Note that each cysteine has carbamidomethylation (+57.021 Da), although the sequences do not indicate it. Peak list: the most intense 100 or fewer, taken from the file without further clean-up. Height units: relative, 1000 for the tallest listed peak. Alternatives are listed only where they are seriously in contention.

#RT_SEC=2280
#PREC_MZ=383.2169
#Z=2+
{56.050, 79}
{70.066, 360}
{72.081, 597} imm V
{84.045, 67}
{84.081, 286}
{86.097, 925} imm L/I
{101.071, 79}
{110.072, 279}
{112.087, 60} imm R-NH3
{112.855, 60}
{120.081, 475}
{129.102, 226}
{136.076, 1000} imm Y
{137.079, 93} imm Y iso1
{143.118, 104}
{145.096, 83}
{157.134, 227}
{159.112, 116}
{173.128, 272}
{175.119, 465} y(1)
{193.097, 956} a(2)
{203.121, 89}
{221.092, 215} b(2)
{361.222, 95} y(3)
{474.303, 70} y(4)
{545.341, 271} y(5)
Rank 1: GYALSVR
How sure: firm
Mods: none
Precursor mass error: +1.5 ppm
Explained intensity: 63%
Bond coverage: 4 of 6
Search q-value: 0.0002
From protein: alpha-amylase (RSA3_10880, A0A147F6W7)
Order not fixed by the main ion series: G1-Y2, S5-V6

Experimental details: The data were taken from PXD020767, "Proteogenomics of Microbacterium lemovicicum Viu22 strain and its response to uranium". Source species: Microbacterium sp. LEw-1055. Sample details: strain: Viu22. Digest: trypsin. Instrument = Q Exactive HF.